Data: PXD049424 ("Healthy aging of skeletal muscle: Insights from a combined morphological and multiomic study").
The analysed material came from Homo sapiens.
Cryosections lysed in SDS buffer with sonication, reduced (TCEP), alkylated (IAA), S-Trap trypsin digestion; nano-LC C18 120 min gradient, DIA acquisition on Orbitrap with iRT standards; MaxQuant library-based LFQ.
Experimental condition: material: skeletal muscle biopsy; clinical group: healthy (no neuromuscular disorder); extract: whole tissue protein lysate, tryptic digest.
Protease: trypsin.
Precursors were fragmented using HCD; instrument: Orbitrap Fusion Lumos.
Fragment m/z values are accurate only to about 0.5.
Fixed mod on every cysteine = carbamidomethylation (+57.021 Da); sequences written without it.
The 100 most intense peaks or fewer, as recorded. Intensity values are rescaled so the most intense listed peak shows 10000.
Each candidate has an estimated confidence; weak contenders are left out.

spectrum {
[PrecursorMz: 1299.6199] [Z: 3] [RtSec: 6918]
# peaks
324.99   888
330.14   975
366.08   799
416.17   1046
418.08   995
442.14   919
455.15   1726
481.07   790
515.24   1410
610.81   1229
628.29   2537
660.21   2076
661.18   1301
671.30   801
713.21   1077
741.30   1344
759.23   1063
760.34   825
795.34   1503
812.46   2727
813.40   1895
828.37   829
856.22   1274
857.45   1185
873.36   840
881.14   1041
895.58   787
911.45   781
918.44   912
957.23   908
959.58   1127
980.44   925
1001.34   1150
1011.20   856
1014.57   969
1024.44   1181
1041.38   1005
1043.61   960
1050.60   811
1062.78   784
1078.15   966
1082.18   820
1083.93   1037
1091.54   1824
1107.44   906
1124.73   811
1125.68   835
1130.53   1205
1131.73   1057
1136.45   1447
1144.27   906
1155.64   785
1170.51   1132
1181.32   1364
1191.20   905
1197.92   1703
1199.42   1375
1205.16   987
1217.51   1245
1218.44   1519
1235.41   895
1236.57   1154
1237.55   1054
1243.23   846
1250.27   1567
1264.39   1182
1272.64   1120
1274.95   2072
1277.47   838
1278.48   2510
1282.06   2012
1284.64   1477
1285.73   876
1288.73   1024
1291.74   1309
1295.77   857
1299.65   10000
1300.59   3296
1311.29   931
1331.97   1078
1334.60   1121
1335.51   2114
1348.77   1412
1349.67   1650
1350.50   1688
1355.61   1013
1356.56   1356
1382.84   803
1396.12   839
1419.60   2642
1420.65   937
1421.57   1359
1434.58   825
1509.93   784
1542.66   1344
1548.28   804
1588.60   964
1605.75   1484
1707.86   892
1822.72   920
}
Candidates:
1. EFFPLDESGNVVPSDTN(deam)ILDTWAAM(ox)EELVDEGLVK	tentative, 45%
2. EFFPLDESGNVVPSDTNILDTWAAM(ox)EELVDEGLVK isolated at M+1	speculative, 30%
A deamidated peptide is hard to tell from a heavier isotope of the unmodified one.
Neutral mass: 3895.838 Da
Fragment matches for the leading candidate:
m/z 416.17: y(4)
m/z 660.21: y(6)
m/z 759.23: y(7)
m/z 911.45: y(16)++
m/z 1001.34: y(9)
m/z 1024.44: y(18)++
m/z 1082.18: y(19)++
m/z 1130.53: y(10)
m/z 1136.45: b(10)
m/z 1235.41: b(11)
m/z 1274.95: b(23)++
m/z 1277.47: y(11)
m/z 1282.06: y(23)++
m/z 1331.97: y(24)++
m/z 1334.60: b(12)
m/z 1348.77: y(12)
m/z 1419.60: y(13)
m/z 1420.65: y(13) isotope
m/z 1509.93: y(28)++
m/z 1605.75: y(14)